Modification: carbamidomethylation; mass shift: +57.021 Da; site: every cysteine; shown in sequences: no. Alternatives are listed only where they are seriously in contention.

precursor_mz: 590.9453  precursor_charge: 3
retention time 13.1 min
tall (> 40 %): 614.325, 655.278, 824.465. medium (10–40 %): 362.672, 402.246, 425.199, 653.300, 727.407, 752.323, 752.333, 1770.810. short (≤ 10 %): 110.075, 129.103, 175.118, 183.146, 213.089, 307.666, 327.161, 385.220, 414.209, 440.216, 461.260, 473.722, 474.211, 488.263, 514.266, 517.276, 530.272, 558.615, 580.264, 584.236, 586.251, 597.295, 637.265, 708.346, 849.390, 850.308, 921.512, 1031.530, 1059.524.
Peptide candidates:
#1 AGERGDS[Phospho]PPPLPDNLR (secure)
Modifications: phosphorylation on S7; Elemental formula: C71H116N23O28P; Intensity explained: 72%; Backbone bonds with an ion: 9 of 15; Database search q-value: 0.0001; Measured neutral mass: 1769.814 Da; Residues whose order the peaks leave open: A1-R4, G5-D6, S7-P8, N14-L15
Interpreted peaks:
175.118 y(1) +R
402.246 y(3) +NL
517.276 y(4) +D
614.325 y(5) +P
307.666 y(5) 2+
727.407 y(6) +L
824.465 y(7) +P
921.512 y(8) +P
461.260 y(8) 2+
414.209 b(4)
586.251 b(6) +GD
850.308 b(8) +S[Phospho]P
385.220 y(3)-NH3
597.295 y(5)-NH3
655.278 b(7)-H3PO4
752.333 b(8)-H3PO4
849.390 b(9)-H3PO4
425.199 b(9)-H3PO4 2+
473.722 b(10)-H3PO4 2+
1059.524 b(11)-H3PO4
530.272 b(11)-H3PO4 2+
1770.810 precursor
440.216 int LPDN

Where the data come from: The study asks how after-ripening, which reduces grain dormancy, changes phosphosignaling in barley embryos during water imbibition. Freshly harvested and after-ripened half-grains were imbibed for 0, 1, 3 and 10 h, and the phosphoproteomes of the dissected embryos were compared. Recorded for this sample: organism: Hordeum vulgare; strain: Golden Promise; material: embryo; extract: phosphopeptide enrichment (HAMMOC, titania). The sample was digested using trypsin. Instrument | TripleTOF 5600.